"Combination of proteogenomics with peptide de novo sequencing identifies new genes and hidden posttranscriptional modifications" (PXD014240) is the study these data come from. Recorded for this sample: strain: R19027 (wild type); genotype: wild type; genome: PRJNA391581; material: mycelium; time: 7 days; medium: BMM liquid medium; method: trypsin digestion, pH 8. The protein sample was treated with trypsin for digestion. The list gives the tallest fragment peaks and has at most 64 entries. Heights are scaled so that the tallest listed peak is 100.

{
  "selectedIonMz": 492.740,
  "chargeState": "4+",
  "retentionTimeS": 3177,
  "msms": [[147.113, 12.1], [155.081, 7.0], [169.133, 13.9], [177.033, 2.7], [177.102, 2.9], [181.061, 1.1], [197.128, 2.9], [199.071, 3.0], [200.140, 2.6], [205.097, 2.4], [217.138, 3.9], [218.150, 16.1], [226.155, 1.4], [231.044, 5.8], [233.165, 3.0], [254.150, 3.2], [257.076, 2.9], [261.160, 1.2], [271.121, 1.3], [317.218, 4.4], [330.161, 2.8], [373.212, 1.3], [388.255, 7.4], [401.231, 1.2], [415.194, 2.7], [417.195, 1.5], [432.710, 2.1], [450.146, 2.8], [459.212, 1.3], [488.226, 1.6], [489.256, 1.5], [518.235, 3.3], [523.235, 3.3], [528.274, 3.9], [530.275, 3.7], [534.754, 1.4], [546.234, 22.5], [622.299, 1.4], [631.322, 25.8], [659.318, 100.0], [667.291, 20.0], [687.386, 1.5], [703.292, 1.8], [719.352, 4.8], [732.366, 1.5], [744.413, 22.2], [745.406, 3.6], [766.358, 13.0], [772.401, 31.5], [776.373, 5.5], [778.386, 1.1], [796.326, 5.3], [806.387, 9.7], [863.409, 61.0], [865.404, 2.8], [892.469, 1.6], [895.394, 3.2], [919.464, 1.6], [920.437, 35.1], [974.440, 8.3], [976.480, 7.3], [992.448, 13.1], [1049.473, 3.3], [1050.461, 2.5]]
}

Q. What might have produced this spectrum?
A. IMREEIFGPVC(gsh)AVAK, fairly confident

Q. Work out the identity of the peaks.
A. 147.113 [y1+] | 218.150 [y2+] | 317.218 [y3+] | 388.255 [y4+] | 796.326 [y5+] | 895.394 [y6+] | 992.448 [y7+] | 1049.473 [y8+] | 401.231 [b3+] | 530.275 [b4+] | 659.318 [b5+] | 330.161 [b5++] | 772.401 [b6+] | 919.464 [b7+] | 976.480 [b8+] | 200.140 [y2-H2O+] | 528.274 [b9-H2O++] | 217.138 [a2+] | 631.322 [a5+] | 155.081 [int. GP] | 169.133 [int. PV-CO] | 177.102 [int. FG-CO] | 197.128 [int. PV] | 205.097 [int. FG] | 233.165 [int. IF-CO] | 254.150 [int. GPV] | 261.160 [int. IF] | 415.194 [int. REE] | 546.234 [int. MREE]

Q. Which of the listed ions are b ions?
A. b3, b4, b5, b6, b7 and b8.

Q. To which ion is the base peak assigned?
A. The peak at m/z 659.318 belongs to b5+, i.e. the first 5 residues (IMREE), charge 1+.

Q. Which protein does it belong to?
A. Aldehyde dehydrogenase (SMACR_08869, A0A8S8ZEQ2), residues 393 to 407.